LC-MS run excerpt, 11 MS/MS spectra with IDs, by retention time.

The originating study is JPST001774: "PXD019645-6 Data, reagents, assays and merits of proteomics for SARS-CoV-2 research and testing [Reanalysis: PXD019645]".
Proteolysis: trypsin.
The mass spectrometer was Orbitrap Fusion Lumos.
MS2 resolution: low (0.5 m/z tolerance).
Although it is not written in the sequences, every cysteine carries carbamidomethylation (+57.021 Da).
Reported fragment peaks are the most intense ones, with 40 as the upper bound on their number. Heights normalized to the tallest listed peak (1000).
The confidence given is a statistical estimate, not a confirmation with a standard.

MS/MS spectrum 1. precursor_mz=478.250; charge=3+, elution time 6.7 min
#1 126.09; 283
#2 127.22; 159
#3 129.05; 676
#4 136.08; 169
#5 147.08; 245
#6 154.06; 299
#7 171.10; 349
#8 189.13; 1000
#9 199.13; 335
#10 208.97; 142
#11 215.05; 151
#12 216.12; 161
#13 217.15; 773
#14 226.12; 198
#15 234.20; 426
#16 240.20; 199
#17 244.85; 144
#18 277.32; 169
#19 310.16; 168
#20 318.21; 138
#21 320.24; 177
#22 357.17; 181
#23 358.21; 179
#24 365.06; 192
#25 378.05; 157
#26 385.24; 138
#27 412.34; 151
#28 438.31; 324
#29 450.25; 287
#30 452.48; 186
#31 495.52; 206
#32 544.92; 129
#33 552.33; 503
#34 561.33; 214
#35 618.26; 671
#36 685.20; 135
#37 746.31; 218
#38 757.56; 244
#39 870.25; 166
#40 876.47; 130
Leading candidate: SEIIDEKGPVMSK
How sure: firm, 99%
Measured neutral mass: 1431.728 Da
Peaks accounted for: a2+ at 189.13, b2+ at 217.15, y1-H2O+ at 129.05, y6+ at 618.26, y10++ at 552.33, y2+ at 234.20, b2-H2O+ at 199.13, y8++ at 438.31, y1+ at 147.08, y7+ at 746.31, y5+ at 561.33, y9++ at 495.52, y3+ at 365.06, y6++ at 310.16, y2-H2O+ at 216.12

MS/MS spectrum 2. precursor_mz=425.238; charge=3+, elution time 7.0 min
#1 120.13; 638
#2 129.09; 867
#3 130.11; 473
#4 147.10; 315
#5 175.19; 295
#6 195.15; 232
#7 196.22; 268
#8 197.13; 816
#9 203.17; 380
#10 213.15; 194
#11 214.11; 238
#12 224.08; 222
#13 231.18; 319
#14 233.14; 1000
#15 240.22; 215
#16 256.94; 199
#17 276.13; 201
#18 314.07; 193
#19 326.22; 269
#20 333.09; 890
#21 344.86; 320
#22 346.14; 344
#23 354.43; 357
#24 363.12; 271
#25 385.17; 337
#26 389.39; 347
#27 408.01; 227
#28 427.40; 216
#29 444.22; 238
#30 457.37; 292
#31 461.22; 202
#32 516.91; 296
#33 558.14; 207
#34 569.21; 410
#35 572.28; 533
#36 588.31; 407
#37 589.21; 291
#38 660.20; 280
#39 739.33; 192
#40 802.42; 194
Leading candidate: QLTEDVAKLEK
How sure: firm, 99%
Measured neutral mass: 1272.692 Da
Peaks accounted for: y1-H2O+ at 129.09, y5+++ at 197.13, y5+ at 588.31, y3+ at 389.39, y1+ at 147.10, y9++ at 516.91, y8-H2O++ at 457.37, b3-NH3+ at 326.22, a2+ at 214.11, a4+ at 444.22, y3++ at 195.15, b2-H2O+ or y6-H2O+++ at 224.08, y2+ at 276.13, y7+ at 802.42, b7-H2O+ at 739.33

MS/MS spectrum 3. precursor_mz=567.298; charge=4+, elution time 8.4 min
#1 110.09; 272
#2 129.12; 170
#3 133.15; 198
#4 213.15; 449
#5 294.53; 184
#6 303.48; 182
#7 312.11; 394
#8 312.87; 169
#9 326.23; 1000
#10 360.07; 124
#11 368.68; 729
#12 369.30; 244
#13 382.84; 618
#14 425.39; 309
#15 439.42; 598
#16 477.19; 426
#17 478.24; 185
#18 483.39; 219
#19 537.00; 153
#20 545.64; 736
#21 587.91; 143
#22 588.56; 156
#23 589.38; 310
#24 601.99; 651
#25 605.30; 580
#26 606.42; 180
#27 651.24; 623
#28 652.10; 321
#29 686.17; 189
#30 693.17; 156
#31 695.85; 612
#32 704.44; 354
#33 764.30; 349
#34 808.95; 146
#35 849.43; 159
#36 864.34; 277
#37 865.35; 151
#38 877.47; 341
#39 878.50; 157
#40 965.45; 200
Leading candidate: ENRNHLLPDIVTCVQSSRK
How sure: firm, 99%
Measured neutral mass: 2265.163 Da
Peaks accounted for: b5++ at 326.23, b9++ at 545.64, b10++ at 601.99, b5+ at 651.24, b6++ at 382.84, y12++ at 695.85, b7++ at 439.42, y5+ at 605.30, y4+ at 477.19, y6+ at 704.44, b6+ at 764.30, b7+ at 877.47, b5+ M+1 at 652.10, y10++ at 589.38, y7+ at 864.34, imm(H) at 110.09, y8++ at 483.39, y8+ at 965.45, y4+ M+1 at 478.24, y5+ M+1 at 606.42, y1-H2O+ at 129.12, a7+ at 849.43, b7+ M+1 at 878.50, y7+ M+1 at 865.35, y14++ at 808.95

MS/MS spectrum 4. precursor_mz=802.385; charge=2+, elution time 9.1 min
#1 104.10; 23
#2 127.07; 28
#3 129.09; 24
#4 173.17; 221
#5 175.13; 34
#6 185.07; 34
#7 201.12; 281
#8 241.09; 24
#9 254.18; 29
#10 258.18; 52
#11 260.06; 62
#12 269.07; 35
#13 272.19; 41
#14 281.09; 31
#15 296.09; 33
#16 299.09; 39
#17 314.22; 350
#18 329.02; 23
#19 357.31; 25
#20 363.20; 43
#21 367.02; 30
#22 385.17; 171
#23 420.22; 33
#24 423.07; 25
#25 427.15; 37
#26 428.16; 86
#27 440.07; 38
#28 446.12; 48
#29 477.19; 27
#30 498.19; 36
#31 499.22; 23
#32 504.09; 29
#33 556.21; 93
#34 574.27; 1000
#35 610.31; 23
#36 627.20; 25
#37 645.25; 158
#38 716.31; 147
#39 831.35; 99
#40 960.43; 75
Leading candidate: SLLAMQEDAAPGGSEK
How sure: firm, 99%
Measured neutral mass: 1602.755 Da
Peaks accounted for: y6+ at 574.27, b3+ at 314.22, b2+ at 201.12, a2+ at 173.17, b4+ at 385.17, y7+ at 645.25, y8+ at 716.31, y9+ at 831.35, y6-H2O+ at 556.21, y10+ at 960.43, y2-H2O+ at 258.18, y3+ at 363.20, b5-H2O+ at 498.19, b3-H2O+ at 296.09, y4+ at 420.22, y5+ at 477.19, a4+ at 357.31, y1-H2O+ at 129.09, y12++ at 610.31, imm(M) at 104.10

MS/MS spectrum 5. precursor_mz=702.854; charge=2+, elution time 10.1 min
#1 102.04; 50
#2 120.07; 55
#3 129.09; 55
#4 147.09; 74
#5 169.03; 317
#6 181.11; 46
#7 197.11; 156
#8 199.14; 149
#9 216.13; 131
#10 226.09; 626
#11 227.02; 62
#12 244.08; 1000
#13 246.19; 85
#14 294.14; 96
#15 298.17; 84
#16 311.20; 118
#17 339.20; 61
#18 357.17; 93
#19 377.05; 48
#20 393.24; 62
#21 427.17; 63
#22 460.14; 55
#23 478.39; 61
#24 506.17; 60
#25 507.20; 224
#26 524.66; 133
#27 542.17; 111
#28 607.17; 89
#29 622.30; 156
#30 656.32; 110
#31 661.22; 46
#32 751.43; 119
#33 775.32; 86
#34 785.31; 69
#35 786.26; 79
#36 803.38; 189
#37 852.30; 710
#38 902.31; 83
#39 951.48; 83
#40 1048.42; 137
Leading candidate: ENLPVTEDNFVK
How sure: firm, 99%
Measured neutral mass: 1403.693 Da
Peaks accounted for: b2+ at 244.08, y7+ at 852.30, b2-H2O+ at 226.09, y4+ at 507.20, y5+ at 622.30, y9+ at 1048.42, y9++ at 524.66, a2+ at 216.13, y6+ at 751.43, b3+ at 357.17, y2+ at 246.19, y8+ at 951.48, y1+ at 147.09, y7++ at 427.17, y3+ at 393.24, b3-H2O+ at 339.20, imm(F) at 120.07, y1-H2O+ at 129.09, a1+ at 102.04

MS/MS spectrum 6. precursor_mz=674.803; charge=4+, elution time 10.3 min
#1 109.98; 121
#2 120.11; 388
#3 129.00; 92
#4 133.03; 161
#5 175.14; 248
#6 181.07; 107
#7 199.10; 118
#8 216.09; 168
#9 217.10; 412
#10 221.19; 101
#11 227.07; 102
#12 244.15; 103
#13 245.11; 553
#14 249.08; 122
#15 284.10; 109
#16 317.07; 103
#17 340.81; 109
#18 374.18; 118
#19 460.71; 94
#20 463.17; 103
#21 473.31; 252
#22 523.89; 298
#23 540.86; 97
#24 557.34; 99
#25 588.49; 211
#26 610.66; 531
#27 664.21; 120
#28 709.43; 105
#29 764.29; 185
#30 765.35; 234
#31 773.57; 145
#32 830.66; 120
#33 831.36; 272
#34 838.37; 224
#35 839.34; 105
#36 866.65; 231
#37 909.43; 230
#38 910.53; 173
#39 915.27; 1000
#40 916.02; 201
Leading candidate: DEFTNTCPADQEIEHAYSDVAKR
How sure: firm, 99%
Measured neutral mass: 2695.183 Da
Peaks accounted for: y16++ at 915.27, b2+ at 245.11, y16+++ at 610.66, a2+ at 217.10, imm(F) at 120.11, y9++ at 523.89, y14++ at 831.36, y4+ at 473.31, y1+ at 175.14, y15++ at 866.65, y8+ at 909.43, y7+ at 838.37, y5+ or y10++ at 588.49, y8+ M+1 at 910.53, y13++ at 773.57, imm(H) at 109.98, y3+ or b3-H2O+ at 374.18, y12++ at 709.43, y7+ M+1 at 839.34, b2-H2O+ at 227.07

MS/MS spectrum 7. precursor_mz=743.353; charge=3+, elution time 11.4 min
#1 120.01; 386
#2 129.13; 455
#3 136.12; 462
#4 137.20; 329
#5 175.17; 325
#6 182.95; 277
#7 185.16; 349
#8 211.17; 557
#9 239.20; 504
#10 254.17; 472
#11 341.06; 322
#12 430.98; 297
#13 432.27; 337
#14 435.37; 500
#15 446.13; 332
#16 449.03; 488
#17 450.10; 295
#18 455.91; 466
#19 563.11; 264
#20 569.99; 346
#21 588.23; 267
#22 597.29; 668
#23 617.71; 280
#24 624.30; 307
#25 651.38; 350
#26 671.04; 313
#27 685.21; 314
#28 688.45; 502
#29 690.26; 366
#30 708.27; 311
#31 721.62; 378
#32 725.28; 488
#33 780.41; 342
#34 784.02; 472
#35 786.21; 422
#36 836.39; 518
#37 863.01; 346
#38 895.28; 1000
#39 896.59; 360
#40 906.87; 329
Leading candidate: LLTHWEQM(ox)DYGLQFTSSR
How sure: good, 90%
Measured neutral mass: 2227.037 Da
Peaks accounted for: y5+ at 597.29, y6+ or y12++ at 725.28, imm(Y) at 136.12, imm(F) at 120.01, b5+ at 651.38, b6+ at 780.41, y1+ at 175.17

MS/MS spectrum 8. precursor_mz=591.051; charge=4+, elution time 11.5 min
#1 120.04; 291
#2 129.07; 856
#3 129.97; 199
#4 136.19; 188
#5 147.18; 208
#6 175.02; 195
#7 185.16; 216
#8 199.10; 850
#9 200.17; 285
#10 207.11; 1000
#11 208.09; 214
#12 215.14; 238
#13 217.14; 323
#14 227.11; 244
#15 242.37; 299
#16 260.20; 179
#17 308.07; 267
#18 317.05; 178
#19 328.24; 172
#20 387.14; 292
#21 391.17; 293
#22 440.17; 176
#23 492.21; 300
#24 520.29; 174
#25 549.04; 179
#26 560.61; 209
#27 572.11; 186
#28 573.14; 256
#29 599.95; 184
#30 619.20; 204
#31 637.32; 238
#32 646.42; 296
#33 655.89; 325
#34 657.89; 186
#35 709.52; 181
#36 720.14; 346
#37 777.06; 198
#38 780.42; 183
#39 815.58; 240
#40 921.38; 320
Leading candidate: LELREEATKEDAEDIVEIMK
How sure: good, 90%
Measured neutral mass: 2360.175 Da
Peaks accounted for: y1-H2O+ at 129.07, b16++ at 921.38, y11++ at 646.42, y3+ at 391.17, b14++ at 815.58, a2+ at 215.14, y1+ at 147.18, y5+ at 619.20, b11++ or b17+++ at 657.89, y4+ at 520.29, a3+ at 328.24

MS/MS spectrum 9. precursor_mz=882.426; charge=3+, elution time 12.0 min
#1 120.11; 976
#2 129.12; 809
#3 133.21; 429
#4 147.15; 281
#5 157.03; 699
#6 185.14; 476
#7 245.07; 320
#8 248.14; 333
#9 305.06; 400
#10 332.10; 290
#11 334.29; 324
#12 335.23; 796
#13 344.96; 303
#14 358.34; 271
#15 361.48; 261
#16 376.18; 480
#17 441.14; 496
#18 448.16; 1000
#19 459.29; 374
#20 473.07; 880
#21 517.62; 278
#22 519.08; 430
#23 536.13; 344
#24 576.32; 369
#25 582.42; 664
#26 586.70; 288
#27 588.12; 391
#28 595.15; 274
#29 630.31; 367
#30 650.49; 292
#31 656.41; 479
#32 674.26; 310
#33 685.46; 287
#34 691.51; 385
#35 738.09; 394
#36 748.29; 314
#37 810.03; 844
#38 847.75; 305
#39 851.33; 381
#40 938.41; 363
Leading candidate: TTKQEPM(ox)LFALAICSQCSDISTK
How sure: firm, 99%
Measured neutral mass: 2644.256 Da
Peaks accounted for: y4+ at 448.16, imm(F) at 120.11, y1-H2O+ at 129.12, y3+ at 335.23, b10++ at 582.42, b5+ at 588.12, y15++ at 851.33, b4+ at 459.29, y8+ at 938.41, y2+ at 248.14, b12++ at 674.26, y6+ at 650.49, y12++ or b6+ at 685.46, y1+ at 147.15

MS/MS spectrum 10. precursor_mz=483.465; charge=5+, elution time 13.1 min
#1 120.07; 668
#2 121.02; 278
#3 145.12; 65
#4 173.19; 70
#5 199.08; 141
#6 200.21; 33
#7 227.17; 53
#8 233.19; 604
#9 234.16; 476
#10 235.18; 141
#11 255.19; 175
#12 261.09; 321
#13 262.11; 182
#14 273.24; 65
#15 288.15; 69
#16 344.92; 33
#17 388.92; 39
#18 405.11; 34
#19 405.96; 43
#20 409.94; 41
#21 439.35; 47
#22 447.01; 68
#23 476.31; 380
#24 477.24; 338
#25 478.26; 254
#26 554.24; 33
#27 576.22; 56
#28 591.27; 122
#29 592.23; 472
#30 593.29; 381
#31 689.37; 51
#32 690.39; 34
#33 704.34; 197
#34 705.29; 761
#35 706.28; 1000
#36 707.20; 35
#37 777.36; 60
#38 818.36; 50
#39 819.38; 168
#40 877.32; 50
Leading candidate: IITADPKKELENLATSLEHYK
How sure: good, 90%
Measured neutral mass: 2412.289 Da
Peaks accounted for: b15++ at 819.38, a2+ at 199.08, y4+ at 576.22, b2+ at 227.17, y5+ at 689.37, y7+ at 877.32, y7++ at 439.35, y6++ at 388.92

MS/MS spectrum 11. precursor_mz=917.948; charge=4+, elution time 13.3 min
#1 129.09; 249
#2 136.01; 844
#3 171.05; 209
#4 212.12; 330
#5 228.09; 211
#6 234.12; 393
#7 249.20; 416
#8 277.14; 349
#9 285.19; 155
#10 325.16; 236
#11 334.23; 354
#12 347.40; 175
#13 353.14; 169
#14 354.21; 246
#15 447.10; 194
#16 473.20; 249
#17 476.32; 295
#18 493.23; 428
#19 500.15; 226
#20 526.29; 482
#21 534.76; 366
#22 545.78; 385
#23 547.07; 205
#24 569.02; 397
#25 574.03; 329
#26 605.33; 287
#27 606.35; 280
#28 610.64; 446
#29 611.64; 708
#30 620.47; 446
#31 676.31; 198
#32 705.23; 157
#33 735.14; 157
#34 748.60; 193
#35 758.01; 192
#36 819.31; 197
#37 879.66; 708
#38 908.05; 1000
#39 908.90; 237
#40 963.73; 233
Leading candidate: SLGPHSCSANGLGLYLVQGPNLYCYKDVEELSK
How sure: good, 90%
Measured neutral mass: 3667.763 Da
Peaks accounted for: y15++ at 908.05, imm(Y) at 136.01, y14++ at 879.66, y2+ at 234.12, b11++ at 534.76, y4+ at 476.32, y5+ at 605.33, y1-H2O+ at 129.09, b14++ at 676.31, y7+ at 819.31, b15++ at 758.01, y3+ at 347.40